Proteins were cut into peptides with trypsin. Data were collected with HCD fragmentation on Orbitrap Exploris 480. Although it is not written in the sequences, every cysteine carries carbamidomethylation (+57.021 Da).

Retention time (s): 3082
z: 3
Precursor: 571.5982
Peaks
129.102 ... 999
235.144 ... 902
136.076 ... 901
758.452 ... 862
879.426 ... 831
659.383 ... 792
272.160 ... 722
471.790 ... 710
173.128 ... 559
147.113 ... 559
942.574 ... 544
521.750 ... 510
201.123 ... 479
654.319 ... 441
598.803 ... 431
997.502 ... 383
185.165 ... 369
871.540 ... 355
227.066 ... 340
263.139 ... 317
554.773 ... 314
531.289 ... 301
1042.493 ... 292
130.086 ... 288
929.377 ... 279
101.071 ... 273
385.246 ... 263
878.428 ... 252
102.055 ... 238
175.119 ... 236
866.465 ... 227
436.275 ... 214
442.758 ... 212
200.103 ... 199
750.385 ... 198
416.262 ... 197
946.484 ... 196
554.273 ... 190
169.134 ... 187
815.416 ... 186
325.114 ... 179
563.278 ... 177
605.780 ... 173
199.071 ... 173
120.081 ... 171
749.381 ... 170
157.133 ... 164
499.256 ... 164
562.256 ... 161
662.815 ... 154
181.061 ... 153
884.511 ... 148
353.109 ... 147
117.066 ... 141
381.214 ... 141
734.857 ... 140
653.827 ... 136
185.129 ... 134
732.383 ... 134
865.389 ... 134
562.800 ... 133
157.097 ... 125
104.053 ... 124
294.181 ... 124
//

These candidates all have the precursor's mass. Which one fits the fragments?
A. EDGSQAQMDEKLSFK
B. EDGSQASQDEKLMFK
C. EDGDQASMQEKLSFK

A - EDGSQAQMDEKLSFK. The b and y ion matches total 9 for A, 5 for B and 4 for C.

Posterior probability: 99%
Peak annotations:
101.071	imm(Q)
102.055	a1
104.053	imm(M)
120.081	imm(F)
129.102	y1-H2O
130.086	y1-NH3
147.113	y1
227.066	b2-H2O
294.181	y2
381.214	y3
499.256	y8++
554.273	y9-H2O++
554.773	y9-NH3++
563.278	y9++
598.803	y10++
653.827	y11-H2O++
654.319	y11-NH3++
734.857	y13++
866.465	y7
997.502	y8
Likely interfering peptide: SLALVKDQLR, 2+, precursor 571.85. Ions: y1 175.119, b2 201.123, b3 272.160, b4 385.246, y3 416.262, y4 531.289, y5 659.383, y6 758.452, y7 871.540, y8 942.574